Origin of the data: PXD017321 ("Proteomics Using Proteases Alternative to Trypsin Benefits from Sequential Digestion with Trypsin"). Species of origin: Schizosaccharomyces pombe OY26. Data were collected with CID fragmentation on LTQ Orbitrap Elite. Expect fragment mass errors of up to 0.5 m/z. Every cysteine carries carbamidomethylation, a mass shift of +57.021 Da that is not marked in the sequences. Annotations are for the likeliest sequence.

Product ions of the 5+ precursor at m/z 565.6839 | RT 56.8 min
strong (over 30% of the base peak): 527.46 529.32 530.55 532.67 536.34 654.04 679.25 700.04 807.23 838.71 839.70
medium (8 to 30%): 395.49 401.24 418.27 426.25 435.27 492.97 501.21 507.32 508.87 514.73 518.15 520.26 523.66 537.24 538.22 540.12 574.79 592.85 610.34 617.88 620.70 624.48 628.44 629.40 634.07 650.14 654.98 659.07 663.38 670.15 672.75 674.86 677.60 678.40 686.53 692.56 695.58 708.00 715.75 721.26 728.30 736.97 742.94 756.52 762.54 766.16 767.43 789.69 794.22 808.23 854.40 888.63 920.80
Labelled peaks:
y6+: 767.43
y7+: 854.40
y11++: 654.04
y18+++: 700.04
b3+: 401.24
b4+: 529.32
b6+: 728.30
b12++: 686.53
b14+++: 536.34
ID: RIMKAQALRDTSM(+15.99)SAYMSSRKTFE (95%)
Mods: oxidation on M13
Monoisotopic mass: 2823.3830 Da
Explained intensity: 18%
Protein match: Heat shock protein 90 homolog (swo1, P41887)
Protein positions: 587-610
Observed mass: 2823.383 Da
Order taken from the database: R1-M3, A5-Q6, A7-S12, A15-M17, S19-E24